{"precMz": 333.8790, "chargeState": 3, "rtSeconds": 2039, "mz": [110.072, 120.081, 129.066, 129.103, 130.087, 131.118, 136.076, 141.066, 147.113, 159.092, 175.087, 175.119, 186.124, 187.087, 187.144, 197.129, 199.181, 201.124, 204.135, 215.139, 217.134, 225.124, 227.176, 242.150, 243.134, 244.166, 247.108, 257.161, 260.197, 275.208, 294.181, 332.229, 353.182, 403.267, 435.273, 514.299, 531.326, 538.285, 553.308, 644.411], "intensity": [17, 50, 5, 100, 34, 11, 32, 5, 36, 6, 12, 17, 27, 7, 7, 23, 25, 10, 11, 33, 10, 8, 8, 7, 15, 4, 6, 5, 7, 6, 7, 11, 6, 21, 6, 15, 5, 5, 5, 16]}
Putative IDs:
* LLELQAGKK, 99%
PTMs: none; Error: +2.7 ppm; Matched intensity: 44%; Backbone bonds with an ion: 7 of 8; Taxon: Mus musculus; Measured neutral mass: 998.615 Da
Ions assigned:
129.103,y1-H2O
130.087,y1-NH3
147.113,y1
199.181,a2
227.176,b2
257.161,int(AGK)
275.208,y2
332.229,y3
403.267,y4
514.299,y5-NH3
531.326,y5
644.411,y6

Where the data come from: The origin of the sample is Mus musculus. Sample conditions: strain: C57BL/6J; material: isolated lung alveolar type 2 cells; genotype: Sftpc I73T knock-in (I73T/CreERT). Enzyme used for proteolysis: trypsin. Fragmentation was carried out by HCD, with Q Exactive HF as the instrument.